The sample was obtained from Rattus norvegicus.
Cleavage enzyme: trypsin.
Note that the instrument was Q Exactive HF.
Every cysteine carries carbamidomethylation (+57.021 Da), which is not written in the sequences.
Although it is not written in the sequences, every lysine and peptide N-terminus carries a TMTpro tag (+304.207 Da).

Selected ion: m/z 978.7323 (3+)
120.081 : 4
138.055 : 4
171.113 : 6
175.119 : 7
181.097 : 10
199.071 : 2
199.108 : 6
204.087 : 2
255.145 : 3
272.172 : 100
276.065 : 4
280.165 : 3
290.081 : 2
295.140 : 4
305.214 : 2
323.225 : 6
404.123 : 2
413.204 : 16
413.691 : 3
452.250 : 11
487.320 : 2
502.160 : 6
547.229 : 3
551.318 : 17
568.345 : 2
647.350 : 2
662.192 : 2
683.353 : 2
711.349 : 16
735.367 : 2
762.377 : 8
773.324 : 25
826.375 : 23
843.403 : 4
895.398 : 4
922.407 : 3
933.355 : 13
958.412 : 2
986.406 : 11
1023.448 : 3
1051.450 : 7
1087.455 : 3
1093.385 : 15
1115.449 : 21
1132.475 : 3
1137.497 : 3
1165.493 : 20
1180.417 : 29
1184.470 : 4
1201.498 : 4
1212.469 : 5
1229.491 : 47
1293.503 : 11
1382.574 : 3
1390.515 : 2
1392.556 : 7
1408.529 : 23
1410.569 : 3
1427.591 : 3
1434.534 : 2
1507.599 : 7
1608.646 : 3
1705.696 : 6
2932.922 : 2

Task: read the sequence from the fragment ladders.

A neutral mass of 2933.175 Da follows from the precursor at m/z 978.7323 with charge 3+.

The y series is read from the C-terminus and starts from water plus a proton (19.018):
y1 175.119: +156.101 = R
y2 272.172: +97.053 = P
y4 547.229: +275.057 = perhaps C(+57.02) + D (order unknown)
y6 773.324: +226.095 = perhaps E + P (order unknown)
y7 933.355: +160.031 = C(+57.02)
y8 1093.385: +160.030 = C(+57.02)
y9 1180.417: +87.032 = S
y10 1293.503: +113.086 = L/I
y11 1408.529: +115.026 = D
y12 1507.599: +99.070 = V
y13 1608.646: +101.047 = T
y14 1705.696: +97.050 = P
Mass difference, last y ion to MH+: 1228.49 = a gap, not read here

Stepping through the b ions from the N-terminus, beginning from a proton (1.007):
b1 452.250: +451.243 = M(+15.99) with the terminal +304.21
b2 551.318: +99.068 = V
b3 711.349: +160.031 = C(+57.02)
b4 826.375: +115.026 = D
b5 986.406: +160.031 = C(+57.02)
b6 1115.449: +129.043 = E
b7 1229.491: +114.042 = N
b9 1427.591: +198.100 = perhaps P + T (order unknown)

Sequence with mass gaps: M(+15.99)VCDCENPTVDLSCC[226.095][275.057]PR. L = Leu or Ile.

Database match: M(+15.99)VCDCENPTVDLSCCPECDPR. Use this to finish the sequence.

The gap of 226.095 is PE, calculated 226.095.
The gap of 275.057 is C(+57.02)D, calculated 275.058.
Peptide mass: 2933.175 Da (calculated).

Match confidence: 0.99
Labelled peaks: 272.172 = y2; 1229.491 = b7; 1180.417 = y9; 773.324 = y6; 1408.529 = y11; 826.375 = b4; 1115.449 = b6; 1165.493 = b7-CH4SO; 551.318 = b2; 413.204 = int PTVD; 711.349 = b3; 1093.385 = y8; 933.355 = y7; 986.406 = b5; 452.250 = b1; 1293.503 = y10; 181.097 = int PT-H2O; 762.377 = b4-CH4SO; 175.119 = y1; 1051.450 = b6-CH4SO; 1507.599 = y12; 1705.696 = y14; 199.108 = int PT; 502.160 = int PECD; 171.113 = int PT-CO; 1212.469 = b7-NH3; 1201.498 = a7; 276.065 = int CD; 255.145 = y2-NH3; 547.229 = y4; 1087.455 = a6; 1410.569 = b9-NH3; 922.407 = b5-CH4SO; 1427.591 = b9; 1608.646 = y13; 683.353 = a3; 404.123 = int CEN; 305.214 = whole tag; 1390.515 = y11-H2O; 958.412 = a5; 487.320 = b2-CH4SO; 290.081 = int CE; 647.350 = b3-CH4SO